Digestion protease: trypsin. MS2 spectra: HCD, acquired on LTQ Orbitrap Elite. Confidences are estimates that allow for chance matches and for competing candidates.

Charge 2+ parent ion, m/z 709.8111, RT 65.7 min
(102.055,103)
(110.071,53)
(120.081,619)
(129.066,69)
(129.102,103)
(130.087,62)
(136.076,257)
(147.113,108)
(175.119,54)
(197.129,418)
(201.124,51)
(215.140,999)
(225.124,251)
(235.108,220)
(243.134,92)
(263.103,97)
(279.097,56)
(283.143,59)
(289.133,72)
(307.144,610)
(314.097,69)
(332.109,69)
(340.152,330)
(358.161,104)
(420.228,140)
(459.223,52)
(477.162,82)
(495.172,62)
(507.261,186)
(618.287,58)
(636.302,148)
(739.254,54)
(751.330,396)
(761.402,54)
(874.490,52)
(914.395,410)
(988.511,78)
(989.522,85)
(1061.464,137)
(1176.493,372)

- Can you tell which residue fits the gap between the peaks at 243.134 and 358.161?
  Gap 115.027: aspartate (D), residue mass 115.027.

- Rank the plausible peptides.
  {"EIDFYDESIC[Carbamidomethyl]K": 0.99}

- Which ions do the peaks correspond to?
  147.11 y(1) +K, 307.14 y(2) +C[Carbamidomethyl], 420.23 y(3) +I, 507.26 y(4) +S, 636.30 y(5) +E, 751.33 y(6) +D, 914.40 y(7) +Y, 1061.46 y(8) +F, 1176.49 y(9) +D, 243.13 b(2) +EI, 358.16 b(3) +D, 129.10 y(1)-H2O, 130.09 y(1)-NH3, 289.13 y(2)-H2O, 618.29 y(5)-H2O, 225.12 b(2)-H2O, 340.15 b(3)-H2O, 102.06 a(1), 215.14 a(2), 201.12 int. SI, 235.11 int. DF-CO, 263.10 int. DF, 279.10 int. YD, 314.10 int. DES-H2O, 332.11 int. DES, 495.17 int. YDES, 120.08 imm(F), 136.08 imm(Y)

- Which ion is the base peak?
  The ion observed at m/z 215.140 is a(2). It represents the first 2 residues (EI), charge 1+, minus CO.

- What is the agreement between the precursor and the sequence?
  Using the theoretical m/z of 709.8109, one obtains an error of +0.4 ppm.